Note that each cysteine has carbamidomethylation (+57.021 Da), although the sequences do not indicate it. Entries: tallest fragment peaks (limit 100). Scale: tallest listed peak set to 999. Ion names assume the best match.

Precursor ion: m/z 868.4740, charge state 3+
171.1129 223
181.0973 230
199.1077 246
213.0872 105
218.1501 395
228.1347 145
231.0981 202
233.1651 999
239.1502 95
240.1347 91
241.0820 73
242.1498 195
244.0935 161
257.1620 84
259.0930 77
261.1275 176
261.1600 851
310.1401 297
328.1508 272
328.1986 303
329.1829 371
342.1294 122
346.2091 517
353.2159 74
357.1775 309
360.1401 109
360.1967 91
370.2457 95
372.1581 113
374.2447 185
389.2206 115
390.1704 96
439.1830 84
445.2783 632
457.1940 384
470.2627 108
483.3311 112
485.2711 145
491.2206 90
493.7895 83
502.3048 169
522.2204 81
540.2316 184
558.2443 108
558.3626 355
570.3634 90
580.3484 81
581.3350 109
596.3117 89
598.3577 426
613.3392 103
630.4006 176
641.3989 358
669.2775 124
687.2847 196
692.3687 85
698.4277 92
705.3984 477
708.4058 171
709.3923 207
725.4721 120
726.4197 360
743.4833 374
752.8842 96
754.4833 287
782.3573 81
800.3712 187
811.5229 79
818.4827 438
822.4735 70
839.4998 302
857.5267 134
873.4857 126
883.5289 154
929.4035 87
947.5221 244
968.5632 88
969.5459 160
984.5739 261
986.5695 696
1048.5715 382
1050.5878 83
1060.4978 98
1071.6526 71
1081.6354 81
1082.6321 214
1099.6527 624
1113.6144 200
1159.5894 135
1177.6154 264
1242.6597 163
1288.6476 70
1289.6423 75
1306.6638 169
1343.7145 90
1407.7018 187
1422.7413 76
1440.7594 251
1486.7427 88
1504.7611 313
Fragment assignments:
* 171.1129 = int(PT-CO)
* 181.0973 = int(PT-H2O)
* 199.1077 = int(PT)
* 213.0872 = int(TE-H2O)
* 218.1501 = y2
* 228.1347 = int(IN)
* 231.0981 = int(TE)
* 233.1651 = a2
* 241.0820 = int(EE-H2O)
* 242.1498 = int(LQ)
* 244.0935 = int(NE)
* 257.1620 = int(QK)
* 259.0930 = int(EE)
* 261.1275 = int(IM(+15.99))
* 261.1600 = b2
* 310.1401 = int(PTE-H2O)
* 328.1508 = int(PTE)
* 328.1986 = y3-H2O
* 329.1829 = y3-NH3
* 342.1294 = int(TEE-H2O)
* 346.2091 = y3
* 357.1775 = int(INE)
* 360.1401 = int(TEE)
* 360.1967 = int(M(+15.99)IV)
* 370.2457 = int(LQK)
* 372.1581 = int(EIM(+15.99)-H2O)
* 374.2447 = b3
* 389.2206 = int(FLQ)
* 390.1704 = int(EIM(+15.99))
* 445.2783 = y4
* 457.1940 = int(PTEE)
* 470.2627 = int(INEL)
* 483.3311 = int(LQKI)
* 485.2711 = int(KINE)
* 491.2206 = int(TEIM(+15.99))
* 493.7895 = b8++
* 502.3048 = b4
* 558.2443 = int(PTEET)
* 558.3626 = y5
* 630.4006 = b5
* 641.3989 = y6-CH4SO
* 687.2847 = int(PTEETE)
* 705.3984 = y6
* 725.4721 = b6-H2O
* 743.4833 = b6
* 752.8842 = y13++
* 754.4833 = y7-CH4SO
* 818.4827 = y7
* 857.5267 = b7
* 883.5289 = y8-CH4SO
* 947.5221 = y8
* 968.5632 = b8-H2O
* 969.5459 = b8-NH3
* 984.5739 = y9-CH4SO
* 986.5695 = b8
* 1048.5715 = y9
* 1071.6526 = a9
* 1081.6354 = b9-H2O
* 1082.6321 = b9-NH3
* 1099.6527 = b9
* 1113.6144 = y10-CH4SO
* 1177.6154 = y10
* 1242.6597 = y11-CH4SO
* 1288.6476 = y11-H2O
* 1289.6423 = y11-NH3
* 1306.6638 = y11
* 1343.7145 = y12-CH4SO
* 1407.7018 = y12
* 1440.7594 = y13-CH4SO
* 1486.7427 = y13-H2O
* 1504.7611 = y13
Match: LFLQKINELPTEETEIM(+15.99)IVQAK
Confidence: 0.99
Mods: oxidation on M17
Formula: C117H195N27O37S
Calculated monoisotopic mass: 2602.3928 Da
Matched intensity: 81%
Bond coverage: 19 of 21
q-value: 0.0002
From protein: Bromodomain-containing protein 4 (BRD4, O60885)
Residues: 156-177
Order not fixed by the main ion series: L1-F2, A21-K22

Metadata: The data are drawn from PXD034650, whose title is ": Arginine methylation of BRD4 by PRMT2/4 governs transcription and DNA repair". The material is from Homo sapiens. The sample: strain: HEK293T; material: Myc-BRD4 immunoprecipitate gel band; genotype: overexpression of Myc-BRD4. Proteins were subjected to digestion with trypsin. Acquisition: HCD on Orbitrap Fusion Lumos.